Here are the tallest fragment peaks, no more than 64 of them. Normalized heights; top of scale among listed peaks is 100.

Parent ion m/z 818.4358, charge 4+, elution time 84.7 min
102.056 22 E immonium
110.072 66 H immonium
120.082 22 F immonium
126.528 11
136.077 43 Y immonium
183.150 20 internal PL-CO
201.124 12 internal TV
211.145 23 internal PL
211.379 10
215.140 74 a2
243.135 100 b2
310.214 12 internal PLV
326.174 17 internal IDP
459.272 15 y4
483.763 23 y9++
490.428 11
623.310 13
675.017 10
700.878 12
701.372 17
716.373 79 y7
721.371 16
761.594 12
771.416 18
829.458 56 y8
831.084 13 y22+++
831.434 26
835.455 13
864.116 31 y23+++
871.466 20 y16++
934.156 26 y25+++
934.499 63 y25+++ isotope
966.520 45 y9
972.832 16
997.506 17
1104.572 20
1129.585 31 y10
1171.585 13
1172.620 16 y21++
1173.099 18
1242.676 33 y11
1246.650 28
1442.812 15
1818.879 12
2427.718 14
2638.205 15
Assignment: LEIDPLVFHDVNHGELTVIYHLGAELGNR (0.90)
Mass error: +9.4 ppm
Matched intensity: 72%
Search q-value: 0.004
Species: Saccharomyces cerevisiae
Neutral mass: 3269.714 Da

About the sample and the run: Organism of origin: Saccharomyces cerevisiae. Recorded for this sample: material: mitochondria; genotype: wild type; method: Orbitrap Exploris 480, DDA positive mode. Peptides were generated by digestion with trypsin. Fragmentation: HCD.